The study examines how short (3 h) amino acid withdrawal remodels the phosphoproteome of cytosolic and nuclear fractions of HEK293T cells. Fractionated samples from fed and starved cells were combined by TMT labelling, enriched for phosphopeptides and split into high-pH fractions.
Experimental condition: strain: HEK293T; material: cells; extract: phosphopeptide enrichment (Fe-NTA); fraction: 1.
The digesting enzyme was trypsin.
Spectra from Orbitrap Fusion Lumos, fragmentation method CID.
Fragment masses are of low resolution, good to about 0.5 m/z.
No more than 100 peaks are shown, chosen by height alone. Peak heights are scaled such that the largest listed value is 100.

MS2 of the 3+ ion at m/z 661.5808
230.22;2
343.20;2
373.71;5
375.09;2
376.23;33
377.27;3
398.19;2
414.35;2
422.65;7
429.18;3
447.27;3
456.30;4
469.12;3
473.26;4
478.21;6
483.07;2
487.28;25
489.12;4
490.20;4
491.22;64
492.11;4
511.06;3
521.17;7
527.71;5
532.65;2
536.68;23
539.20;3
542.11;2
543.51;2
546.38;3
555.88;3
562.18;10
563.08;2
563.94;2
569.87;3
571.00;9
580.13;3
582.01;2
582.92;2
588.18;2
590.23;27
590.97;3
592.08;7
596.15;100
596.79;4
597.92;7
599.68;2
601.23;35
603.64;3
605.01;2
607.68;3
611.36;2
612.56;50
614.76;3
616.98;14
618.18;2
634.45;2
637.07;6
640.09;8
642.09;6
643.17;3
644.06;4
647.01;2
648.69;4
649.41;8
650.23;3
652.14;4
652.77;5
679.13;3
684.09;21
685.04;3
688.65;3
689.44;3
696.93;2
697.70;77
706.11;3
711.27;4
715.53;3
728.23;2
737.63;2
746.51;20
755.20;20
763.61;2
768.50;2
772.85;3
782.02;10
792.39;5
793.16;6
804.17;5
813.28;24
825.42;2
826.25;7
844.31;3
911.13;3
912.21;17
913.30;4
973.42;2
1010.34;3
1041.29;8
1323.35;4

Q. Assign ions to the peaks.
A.
376.23,y(1)
377.27,y(1) M+1
487.28,y(6)^2
491.22,y(2)
492.11,y(2) M+1
521.17,b(9)-H3PO4^2
536.68,y(7)^2
562.18,y(3)
563.08,y(3) M+1
571.00,b(5)-H3PO4
601.23,y(8)^2
684.09,b(6)-H3PO4
685.04,b(6)-H3PO4 M+1
697.70,b(12)-H3PO4^2
746.51,b(12)^2 or y(5)-H3PO4
755.20,b(13)-H3PO4^2
772.85,y(11)^2
782.02,b(6)
813.28,b(7)-H3PO4
826.25,y(5)-H2O
844.31,y(5)
911.13,b(7)
912.21,b(8)-H3PO4
913.30,b(8)-H3PO4 M+1
1010.34,b(8)
1041.29,b(9)-H3PO4
1323.35,b(11)-H3PO4

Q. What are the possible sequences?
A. [Acetyl]-S[Phospho]DNDDIEVES[Phospho]DADK[TMT6plex] 99%

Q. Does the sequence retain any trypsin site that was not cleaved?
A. It has none.

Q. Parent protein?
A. Isoform 2 of Protein max (MAX, P61244-2), residues 2 to 15.

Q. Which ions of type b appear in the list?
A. b6, b7 and b8.